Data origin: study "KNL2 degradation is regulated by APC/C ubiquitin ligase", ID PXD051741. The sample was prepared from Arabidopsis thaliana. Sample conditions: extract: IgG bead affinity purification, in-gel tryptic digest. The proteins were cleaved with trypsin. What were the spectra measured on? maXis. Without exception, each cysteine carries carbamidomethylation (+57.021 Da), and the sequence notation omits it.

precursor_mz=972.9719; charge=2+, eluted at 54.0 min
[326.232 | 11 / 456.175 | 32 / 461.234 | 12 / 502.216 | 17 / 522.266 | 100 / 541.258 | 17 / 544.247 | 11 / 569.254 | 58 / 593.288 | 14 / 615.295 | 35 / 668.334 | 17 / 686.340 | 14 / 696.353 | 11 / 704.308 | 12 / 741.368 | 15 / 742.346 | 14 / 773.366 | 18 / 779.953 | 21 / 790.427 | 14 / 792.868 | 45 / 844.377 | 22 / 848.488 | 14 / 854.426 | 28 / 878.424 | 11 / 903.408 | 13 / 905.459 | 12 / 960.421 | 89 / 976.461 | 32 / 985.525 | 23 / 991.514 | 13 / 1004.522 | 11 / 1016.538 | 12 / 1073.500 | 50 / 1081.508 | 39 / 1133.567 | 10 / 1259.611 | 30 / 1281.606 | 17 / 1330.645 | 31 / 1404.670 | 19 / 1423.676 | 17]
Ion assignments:
| m/z | ion |
|---|---|
| 522.266 | y4 |
| 903.408 | y7 +M(+15.99)SF |
| 960.421 | y8 +G |
| 1073.500 | y9 +L |
| 1259.611 | y11 +SV |
| 1330.645 | y12 +A |
| 502.216 | b5 |
| 615.295 | b6 +I |
| 686.340 | b7 +A |
| 773.366 | b8 +S |
| 985.525 | b10 +VL |
| 1423.676 | b14 |
| 668.334 | b7-18 |
| 854.426 | b9-18 |
Likeliest peptide: ASDLDIASVLGM(+15.99)SFPSYR
Assignment confidence: strong, 90%
Not ruled out: none found
Modifications: oxidation on M12 | Molecular formula: C85H133N21O29S | Explained intensity: 49% | Bond coverage: 8 of 17